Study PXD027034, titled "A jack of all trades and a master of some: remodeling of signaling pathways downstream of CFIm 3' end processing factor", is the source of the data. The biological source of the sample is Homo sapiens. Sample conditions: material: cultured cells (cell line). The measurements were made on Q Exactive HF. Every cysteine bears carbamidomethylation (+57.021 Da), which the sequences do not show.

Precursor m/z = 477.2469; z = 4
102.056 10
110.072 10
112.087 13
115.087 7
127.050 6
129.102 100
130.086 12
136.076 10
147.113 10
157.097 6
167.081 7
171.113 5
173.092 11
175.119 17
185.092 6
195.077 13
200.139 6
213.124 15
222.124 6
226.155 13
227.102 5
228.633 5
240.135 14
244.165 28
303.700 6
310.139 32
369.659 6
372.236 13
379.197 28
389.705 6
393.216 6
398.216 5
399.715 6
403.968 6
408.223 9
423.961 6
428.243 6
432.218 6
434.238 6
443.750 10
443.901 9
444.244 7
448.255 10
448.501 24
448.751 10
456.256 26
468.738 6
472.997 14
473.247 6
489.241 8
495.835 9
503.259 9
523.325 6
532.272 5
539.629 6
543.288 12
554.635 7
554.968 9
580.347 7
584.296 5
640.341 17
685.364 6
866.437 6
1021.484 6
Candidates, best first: none found
Observed mass: 1904.958 Da